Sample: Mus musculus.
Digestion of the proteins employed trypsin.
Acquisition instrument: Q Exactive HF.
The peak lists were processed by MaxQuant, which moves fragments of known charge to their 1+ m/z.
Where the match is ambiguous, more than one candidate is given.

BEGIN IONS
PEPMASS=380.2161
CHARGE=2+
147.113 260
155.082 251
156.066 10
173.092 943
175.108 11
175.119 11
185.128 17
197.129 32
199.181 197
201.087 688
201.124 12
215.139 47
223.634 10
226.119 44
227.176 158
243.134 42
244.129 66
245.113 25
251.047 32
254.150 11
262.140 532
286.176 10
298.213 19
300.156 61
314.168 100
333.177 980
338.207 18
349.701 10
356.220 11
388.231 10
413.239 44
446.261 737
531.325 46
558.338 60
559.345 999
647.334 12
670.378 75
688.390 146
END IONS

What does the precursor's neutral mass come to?
The neutral mass is 758.418 Da, from (m/z − 1.00728) × 2.

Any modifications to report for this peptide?
Modifications to report: none.

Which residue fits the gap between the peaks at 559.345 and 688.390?
The gap comes to 129.045. The residue that fits is glutamate (E), residue mass 129.043.

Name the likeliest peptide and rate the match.
AEIIADK - 99%

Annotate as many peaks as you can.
{"147.113": "y1", "173.092": "a2", "185.128": "int. IA", "199.181": "int. II-CO", "201.087": "b2", "215.139": "int. EI-CO", "223.634": "y4^2", "227.176": "int. II", "243.134": "int. EI", "244.129": "y2-H2O", "245.113": "y2-NH3", "262.140": "y2", "286.176": "a3", "298.213": "int. IIA", "300.156": "int. IAD", "314.168": "b3", "333.177": "y3", "338.207": "int. EII-H2O", "356.220": "int. EII", "413.239": "int. IIAD", "446.261": "y4", "559.345": "y5", "670.378": "y6-H2O", "688.390": "y6"}

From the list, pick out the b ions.
b2 and b3.

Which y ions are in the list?
y1, y2, y3, y4, y5 and y6.

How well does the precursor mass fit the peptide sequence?
The theoretical value, m/z 380.2160, yields a relative error of +0.3 ppm.

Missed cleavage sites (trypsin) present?
It has none.